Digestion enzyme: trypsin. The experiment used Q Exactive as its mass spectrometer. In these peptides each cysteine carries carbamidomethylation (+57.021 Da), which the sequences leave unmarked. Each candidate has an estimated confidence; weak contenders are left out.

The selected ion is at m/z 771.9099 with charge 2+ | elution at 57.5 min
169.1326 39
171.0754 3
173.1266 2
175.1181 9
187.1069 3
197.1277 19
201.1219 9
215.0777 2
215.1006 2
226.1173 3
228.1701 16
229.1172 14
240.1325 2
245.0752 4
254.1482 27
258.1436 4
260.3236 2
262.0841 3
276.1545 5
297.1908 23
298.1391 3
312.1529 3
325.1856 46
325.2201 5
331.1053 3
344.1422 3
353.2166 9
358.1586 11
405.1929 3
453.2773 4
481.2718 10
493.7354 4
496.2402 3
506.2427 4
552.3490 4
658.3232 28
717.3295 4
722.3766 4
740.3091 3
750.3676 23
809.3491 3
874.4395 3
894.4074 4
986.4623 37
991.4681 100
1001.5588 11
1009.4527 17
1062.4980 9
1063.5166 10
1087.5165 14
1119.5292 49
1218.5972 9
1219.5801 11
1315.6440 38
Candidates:
1. VKPVGAPGSPFTEEK (firm)
Modifications: none | Elemental formula: C70H111N17O22 | Error: -2.4 ppm | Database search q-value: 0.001 | Residues whose order the peaks leave open: G8-S9, P10-F11, E14-K15
Explained peaks: 169.13 internal-PV-CO, 197.13 internal-PV, 226.12 internal-GAP, 228.17 b2, 254.15 internal-PVG, 258.14 y2-H2O, 276.15 y2, 325.19 internal-PVGA, 325.22 b3, 405.19 y3, 496.24 y9 2+, 506.24 y4, 552.35 b6, 658.32 y13 2+, 722.38 y14 2+, 750.37 y6, 894.41 y8, 991.47 y9, 1062.50 y10, 1119.53 y11, 1218.60 y12, 1315.64 y13